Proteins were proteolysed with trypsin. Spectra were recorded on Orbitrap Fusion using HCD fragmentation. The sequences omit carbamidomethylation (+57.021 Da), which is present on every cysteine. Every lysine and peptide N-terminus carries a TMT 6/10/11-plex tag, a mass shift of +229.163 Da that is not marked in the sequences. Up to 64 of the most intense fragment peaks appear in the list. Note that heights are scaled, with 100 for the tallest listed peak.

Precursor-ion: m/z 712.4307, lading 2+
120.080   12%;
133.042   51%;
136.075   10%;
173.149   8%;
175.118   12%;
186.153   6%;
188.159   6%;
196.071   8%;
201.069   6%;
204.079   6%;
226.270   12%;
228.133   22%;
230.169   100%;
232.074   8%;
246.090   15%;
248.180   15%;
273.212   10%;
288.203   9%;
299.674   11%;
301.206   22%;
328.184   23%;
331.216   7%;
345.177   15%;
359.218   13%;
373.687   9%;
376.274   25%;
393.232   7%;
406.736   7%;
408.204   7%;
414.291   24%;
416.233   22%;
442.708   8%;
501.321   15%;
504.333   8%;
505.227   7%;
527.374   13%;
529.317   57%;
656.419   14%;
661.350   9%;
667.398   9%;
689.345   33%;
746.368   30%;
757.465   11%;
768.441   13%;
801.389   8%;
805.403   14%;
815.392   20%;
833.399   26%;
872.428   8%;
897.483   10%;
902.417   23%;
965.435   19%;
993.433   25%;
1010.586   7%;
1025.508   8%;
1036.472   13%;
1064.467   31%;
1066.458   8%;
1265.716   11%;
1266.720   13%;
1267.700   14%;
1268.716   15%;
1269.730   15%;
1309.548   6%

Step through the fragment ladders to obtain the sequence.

Precursor m/z = 712.4307, charge = 2+, neutral mass = 1422.847 Da.

In the y series, reading runs from the C-terminus and begins at water plus a proton (19.018):
y1 376.274: +357.256 = K(+229.16)
y2 504.333: +128.059 = Q
y3 667.398: +163.065 = Y
y4 768.441: +101.043 = T
y5 897.483: +129.042 = E
Spacing between the final y ion and MH+: 526.37 = unidentified residues

b series, reading in from the N-terminus, initial value a proton (1.007):
b1 301.206: +300.199 = A with the terminal +229.16
b2 414.291: +113.085 = L/I
b3 527.374: +113.083 = L/I
b4 656.419: +129.045 = E
b5 757.465: +101.046 = T
End of the b ladder to MH+ - H2O: 648.38 = unidentified residues

For the matched peptide, ALIETYQK, the calculated mass is 1422.849 Da. Caveat: nothing in these steps tells L from I.

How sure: 99%
Assigned peaks:
m/z 230.169: whole tag
m/z 376.274: y1
m/z 414.291: b2
m/z 301.206: b1
m/z 656.419: b4
m/z 768.441: y4
m/z 527.374: b3
m/z 757.465: b5
m/z 897.483: y5
m/z 273.212: a1
m/z 136.075: imm Y
m/z 667.398: y3
m/z 504.333: y2